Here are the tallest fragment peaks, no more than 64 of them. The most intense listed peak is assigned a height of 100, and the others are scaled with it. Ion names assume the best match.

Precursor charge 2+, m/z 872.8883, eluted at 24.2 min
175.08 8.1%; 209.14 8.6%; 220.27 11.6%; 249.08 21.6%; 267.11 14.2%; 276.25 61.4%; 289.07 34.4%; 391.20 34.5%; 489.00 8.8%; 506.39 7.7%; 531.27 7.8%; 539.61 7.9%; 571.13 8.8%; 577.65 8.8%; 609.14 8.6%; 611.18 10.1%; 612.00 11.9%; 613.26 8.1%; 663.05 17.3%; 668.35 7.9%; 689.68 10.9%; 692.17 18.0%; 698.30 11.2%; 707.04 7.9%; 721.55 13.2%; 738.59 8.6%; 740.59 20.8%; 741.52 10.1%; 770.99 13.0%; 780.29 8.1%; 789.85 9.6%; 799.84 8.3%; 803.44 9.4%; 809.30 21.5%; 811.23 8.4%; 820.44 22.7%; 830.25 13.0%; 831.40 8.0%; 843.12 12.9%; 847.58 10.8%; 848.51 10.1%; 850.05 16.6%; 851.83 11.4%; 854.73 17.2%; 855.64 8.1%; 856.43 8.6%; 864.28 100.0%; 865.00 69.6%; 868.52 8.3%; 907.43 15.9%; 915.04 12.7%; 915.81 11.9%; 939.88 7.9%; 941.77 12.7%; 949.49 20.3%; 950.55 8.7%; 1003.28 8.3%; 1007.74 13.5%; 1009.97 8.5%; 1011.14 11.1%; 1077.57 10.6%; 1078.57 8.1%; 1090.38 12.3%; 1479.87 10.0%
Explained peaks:
y1 175.08
y2 276.25
y4 506.39
y6 820.44
y7 949.49
y8 1077.57
y8(2+) 539.61
y12 1479.87
y12(2+) 740.59
b6 668.35
y6-NH3 803.44
b2-NH3 249.08
b8-H2O 907.43
y3 or b4-NH3 391.20
prec-H2O(2+) 864.28
y7 M+1 950.55
y8 M+1 1078.57
Candidate peptides:
- QHAAMEKEQWN[Deamidated]DTR: high, 98%
Mods: deamidation on N11; Monoisotopic mass: 1743.7635 Da; Mass error: -0.8 ppm; Matched intensity: 38%; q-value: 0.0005; Neutral mass: 1743.762 Da; Stretches of unproven order: Q1-H2, A3-E6, Q9-W10, N11-D12

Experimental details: The digestion used trypsin. Instrument: Orbitrap Fusion (fragmentation by HCD). MS2 resolution: low (0.5 m/z tolerance).